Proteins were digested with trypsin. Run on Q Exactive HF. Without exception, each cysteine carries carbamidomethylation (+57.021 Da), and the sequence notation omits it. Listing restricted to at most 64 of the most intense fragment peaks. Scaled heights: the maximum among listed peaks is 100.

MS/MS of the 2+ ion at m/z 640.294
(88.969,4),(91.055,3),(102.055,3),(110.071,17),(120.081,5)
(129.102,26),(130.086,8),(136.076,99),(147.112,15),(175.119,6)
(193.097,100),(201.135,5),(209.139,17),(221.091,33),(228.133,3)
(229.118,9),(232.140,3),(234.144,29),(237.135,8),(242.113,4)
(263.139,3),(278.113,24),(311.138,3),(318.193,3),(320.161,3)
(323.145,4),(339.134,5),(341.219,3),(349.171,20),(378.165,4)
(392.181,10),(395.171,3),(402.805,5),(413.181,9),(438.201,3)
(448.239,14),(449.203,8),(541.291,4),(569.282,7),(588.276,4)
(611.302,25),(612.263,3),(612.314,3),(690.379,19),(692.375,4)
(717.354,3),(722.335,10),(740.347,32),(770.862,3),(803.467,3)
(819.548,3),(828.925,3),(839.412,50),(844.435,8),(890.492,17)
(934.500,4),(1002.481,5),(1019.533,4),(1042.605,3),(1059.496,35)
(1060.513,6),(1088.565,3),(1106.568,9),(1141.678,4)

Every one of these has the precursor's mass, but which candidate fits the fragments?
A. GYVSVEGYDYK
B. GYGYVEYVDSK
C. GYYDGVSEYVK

The answer is B.

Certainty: high, 99%
Assigned peaks:
ion	m/z
a2	193.097
immonium Y	136.076
y7	839.412
y9	1059.496
b2	221.091
y6	740.347
y2	234.144
y1-H2O	129.102
y5	611.302
b3	278.113
y3	349.171
y1	147.112
y4	448.239
y6-H2O	722.335
internal YVE	392.181
internal VE	229.118
y1-NH3	130.086
internal GYVE	449.203
y8	1002.481
internal YVD	378.165
immonium E	102.055
internal GYV	320.161
internal YV	263.139